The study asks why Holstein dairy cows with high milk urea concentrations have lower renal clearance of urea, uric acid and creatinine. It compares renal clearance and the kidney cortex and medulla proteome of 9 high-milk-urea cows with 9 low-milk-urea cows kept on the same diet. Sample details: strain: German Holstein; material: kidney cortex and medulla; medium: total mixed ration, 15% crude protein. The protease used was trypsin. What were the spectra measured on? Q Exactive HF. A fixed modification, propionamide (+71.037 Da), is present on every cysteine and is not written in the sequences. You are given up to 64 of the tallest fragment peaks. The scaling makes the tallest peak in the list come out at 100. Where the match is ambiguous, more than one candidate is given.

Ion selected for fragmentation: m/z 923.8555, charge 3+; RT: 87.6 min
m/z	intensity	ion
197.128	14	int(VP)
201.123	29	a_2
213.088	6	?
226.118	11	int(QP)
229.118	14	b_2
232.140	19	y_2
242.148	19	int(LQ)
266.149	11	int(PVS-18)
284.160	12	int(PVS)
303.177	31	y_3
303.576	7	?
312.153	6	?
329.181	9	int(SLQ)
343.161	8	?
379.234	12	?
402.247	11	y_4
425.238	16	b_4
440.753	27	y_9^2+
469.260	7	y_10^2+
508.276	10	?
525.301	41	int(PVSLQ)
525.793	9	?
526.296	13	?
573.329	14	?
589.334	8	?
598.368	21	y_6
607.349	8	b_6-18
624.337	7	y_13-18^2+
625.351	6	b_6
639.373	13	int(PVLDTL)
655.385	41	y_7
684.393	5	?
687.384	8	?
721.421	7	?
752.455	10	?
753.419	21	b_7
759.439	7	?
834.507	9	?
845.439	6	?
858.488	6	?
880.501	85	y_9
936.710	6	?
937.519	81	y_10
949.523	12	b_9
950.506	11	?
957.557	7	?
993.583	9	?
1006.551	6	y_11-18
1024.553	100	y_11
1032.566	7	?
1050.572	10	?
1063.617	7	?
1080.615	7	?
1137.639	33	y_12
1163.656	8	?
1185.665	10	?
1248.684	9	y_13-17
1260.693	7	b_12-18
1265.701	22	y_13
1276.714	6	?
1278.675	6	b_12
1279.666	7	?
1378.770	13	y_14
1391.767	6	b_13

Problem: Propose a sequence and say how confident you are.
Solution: EVPVSLQPVLDTLLQLSGPQGPVVAGR, very strong